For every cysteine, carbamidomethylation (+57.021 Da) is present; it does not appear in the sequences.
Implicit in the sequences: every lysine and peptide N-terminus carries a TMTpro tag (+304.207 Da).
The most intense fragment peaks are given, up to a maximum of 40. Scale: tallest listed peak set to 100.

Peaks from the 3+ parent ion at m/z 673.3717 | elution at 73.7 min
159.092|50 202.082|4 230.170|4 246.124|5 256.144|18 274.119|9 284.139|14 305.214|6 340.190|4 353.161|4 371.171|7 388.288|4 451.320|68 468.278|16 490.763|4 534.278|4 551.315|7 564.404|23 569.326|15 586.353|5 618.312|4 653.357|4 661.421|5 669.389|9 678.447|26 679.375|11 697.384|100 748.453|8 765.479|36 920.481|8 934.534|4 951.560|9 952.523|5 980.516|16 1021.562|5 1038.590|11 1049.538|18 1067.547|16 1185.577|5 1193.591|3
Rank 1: YTQPWSWSNIK
Probability correct: 0.99
PTMs: only the fixed ones
Formula: C83[13C]14H142N18[15N]4O24
Monoisotopic mass: 2017.0918 Da
Error: +0.7 ppm
Intensity explained: 91%
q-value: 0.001
Source protein: Intermembrane lipid transfer protein VPS13C (Vps13c, Q8BX70)
Position in protein: 389-399
Organism: Mus musculus
Precursor neutral mass: 2017.093 Da
Peaks accounted for:
ion	m/z
W immonium	159.092
SN internal	202.082
WS-CO internal	246.124
PW-CO internal	256.144
WS internal	274.119
PW internal	284.139
cleaved tag	305.214
PWS-H2O internal	353.161
PWS internal	371.171
y1	451.320
b1	468.278
b2-H2O	551.315
y2	564.404
b2	569.326
y3-NH3	661.421
a3	669.389
y3	678.447
b3-H2O	679.375
b3	697.384
y4-NH3	748.453
y4	765.479
y5-NH3	934.534
y5	951.560
a5	952.523
b5	980.516
y6-NH3	1021.562
y6	1038.590
b6-H2O	1049.538
b6	1067.547

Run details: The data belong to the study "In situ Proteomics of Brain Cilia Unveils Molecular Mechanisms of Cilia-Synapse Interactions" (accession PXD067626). The sample comes from Mus musculus. Recorded for this sample: extract: streptavidin-enriched biotinylated proteins; fraction: fraction 11. Proteins were cut into peptides with trypsin. Peptides were fragmented with HCD.